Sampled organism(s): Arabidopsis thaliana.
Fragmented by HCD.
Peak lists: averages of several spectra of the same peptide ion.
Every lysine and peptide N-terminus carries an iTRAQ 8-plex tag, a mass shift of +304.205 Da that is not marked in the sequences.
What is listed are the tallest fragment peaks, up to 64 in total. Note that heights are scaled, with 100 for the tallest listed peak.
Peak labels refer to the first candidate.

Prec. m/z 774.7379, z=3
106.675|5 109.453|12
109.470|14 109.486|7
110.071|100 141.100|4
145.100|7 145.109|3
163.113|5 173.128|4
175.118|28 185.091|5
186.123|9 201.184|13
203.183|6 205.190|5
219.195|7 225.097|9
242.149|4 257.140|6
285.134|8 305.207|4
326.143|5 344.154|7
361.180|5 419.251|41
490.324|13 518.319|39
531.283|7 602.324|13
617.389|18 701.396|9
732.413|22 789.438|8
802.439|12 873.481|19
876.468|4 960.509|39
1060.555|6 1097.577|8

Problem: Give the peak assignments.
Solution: 175.118: y1 +R, 361.180: y3 +GE, 531.283: y5 +AV, 602.324: y6 +A, 701.396: y7 +V, 802.439: y8 +T, 873.481: y9 +A, 960.509: y10 +S, 1097.577: y11 +H, 419.251: b1 +N, 518.319: b2 +V, 617.389: b3 +V, 732.413: b4 +D, 789.438: b5 +G, 876.468: b6 +S, 344.154: y3-NH3, 257.140: y5-H2O++, 1060.555: b8-H2O, 490.324: a2, 225.097: HS internal, 242.149: VAA internal, 285.134: FH internal, 110.071: immonium H, 305.207: tag ion

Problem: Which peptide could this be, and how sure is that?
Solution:
* NVVDGSTTFHSATVAAVGER (confident, 99%)

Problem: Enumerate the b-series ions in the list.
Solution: b1, b2, b3, b4, b5 and b6.

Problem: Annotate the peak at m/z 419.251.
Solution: The m/z 419.251 peak is b1, meaning the first residue (N), charge 1+.

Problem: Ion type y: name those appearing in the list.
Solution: y1, y3, y5, y6, y7, y8, y9, y10 and y11.